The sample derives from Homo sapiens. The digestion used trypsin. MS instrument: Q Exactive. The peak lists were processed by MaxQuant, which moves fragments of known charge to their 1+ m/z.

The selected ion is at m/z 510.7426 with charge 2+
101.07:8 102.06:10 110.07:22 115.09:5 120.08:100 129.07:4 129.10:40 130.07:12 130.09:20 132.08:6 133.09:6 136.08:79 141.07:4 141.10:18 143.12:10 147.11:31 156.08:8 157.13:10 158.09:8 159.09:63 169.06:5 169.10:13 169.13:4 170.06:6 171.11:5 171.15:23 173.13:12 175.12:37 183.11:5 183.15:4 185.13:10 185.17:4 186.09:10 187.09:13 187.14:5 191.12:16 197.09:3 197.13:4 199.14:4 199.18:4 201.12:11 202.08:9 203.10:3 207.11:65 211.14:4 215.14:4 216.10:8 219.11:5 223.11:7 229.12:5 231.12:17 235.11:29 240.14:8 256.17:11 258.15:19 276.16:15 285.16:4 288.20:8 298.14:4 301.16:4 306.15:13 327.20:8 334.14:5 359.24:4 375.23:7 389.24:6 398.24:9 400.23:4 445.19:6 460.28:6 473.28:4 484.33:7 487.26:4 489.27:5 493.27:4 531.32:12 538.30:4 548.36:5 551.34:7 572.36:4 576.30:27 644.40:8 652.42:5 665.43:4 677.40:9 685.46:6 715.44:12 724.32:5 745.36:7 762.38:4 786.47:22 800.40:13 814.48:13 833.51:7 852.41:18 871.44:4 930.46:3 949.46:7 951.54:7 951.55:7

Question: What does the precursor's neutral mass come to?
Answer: With 1.00728 as the proton mass, (m/z − 1.00728) × 2 = 1019.471 Da.

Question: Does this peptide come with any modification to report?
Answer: Yes, it carries cyclisation to pyroglutamate on the N-terminus.

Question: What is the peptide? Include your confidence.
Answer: [-17.0265]-QFWSNVEK
Conf.: firm

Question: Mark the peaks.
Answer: {"y1": 147.11, "y2": 276.16, "y3": 375.23, "y4": 489.27, "y5": 576.30, "y6": 762.38, "b3": 445.19, "y1-H2O": 129.10, "y1-NH3": 130.09, "y2-H2O": 258.15, "y6-NH3": 745.36, "a2": 231.12, "immonium Q": 101.07, "immonium E": 102.06, "immonium F": 120.08, "immonium W": 159.09}

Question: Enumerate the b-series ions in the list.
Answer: b3.

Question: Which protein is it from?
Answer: Helicase SRCAP (SRCAP, Q6ZRS2), residues 204 to 211.